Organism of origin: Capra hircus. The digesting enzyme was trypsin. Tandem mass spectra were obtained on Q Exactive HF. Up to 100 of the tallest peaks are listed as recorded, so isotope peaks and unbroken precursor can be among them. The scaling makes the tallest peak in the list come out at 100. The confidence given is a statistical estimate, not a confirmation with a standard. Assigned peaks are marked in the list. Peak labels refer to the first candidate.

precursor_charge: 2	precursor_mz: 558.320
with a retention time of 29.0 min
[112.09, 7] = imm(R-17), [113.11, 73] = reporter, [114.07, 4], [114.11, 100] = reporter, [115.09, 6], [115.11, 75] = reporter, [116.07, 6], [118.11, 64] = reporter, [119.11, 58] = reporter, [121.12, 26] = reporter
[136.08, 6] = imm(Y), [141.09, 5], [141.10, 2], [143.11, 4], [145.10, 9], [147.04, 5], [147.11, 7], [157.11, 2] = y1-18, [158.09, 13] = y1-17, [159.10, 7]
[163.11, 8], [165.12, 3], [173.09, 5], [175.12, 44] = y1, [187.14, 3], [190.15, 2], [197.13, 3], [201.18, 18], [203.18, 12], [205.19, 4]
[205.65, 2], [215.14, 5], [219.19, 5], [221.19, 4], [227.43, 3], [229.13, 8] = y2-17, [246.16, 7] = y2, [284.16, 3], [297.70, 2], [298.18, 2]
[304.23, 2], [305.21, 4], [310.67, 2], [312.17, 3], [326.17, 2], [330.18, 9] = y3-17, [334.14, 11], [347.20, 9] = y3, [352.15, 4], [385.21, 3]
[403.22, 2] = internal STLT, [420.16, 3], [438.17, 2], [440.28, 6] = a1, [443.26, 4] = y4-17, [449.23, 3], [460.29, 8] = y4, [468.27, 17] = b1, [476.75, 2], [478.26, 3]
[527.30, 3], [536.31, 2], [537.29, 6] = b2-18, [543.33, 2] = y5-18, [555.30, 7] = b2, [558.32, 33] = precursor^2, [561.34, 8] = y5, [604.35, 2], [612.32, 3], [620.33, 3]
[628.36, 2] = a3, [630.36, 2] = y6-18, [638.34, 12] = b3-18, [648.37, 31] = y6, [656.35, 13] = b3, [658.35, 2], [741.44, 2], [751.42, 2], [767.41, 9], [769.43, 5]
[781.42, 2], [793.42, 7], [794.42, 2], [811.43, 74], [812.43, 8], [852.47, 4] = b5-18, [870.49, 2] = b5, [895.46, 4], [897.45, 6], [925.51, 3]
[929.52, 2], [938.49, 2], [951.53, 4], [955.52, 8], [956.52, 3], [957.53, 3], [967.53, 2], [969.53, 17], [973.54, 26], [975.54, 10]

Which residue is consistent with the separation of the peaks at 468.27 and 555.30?
The observed gap, 87.03, agrees with the residue mass of serine (S), 87.03.

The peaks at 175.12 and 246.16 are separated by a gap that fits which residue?
The distance between the peaks is 71.04, which fits the residue mass of alanine (A), 71.04.

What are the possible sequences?
(+304.21)-YSTLTAR
Assignment confidence: 0.99

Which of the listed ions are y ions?
y1, y2, y3, y4, y5 and y6.

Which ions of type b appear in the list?
b1, b2, b3 and b5.

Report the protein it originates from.
LIM and cysteine rich domains 1 (LMCD1, A0A452EDQ2), residues 80 to 86; it is shared, with other genes numbering 2.

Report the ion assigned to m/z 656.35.
Ion: b3. m/z: 656.35. Corresponds to the first 3 residues (YST), charge 1+.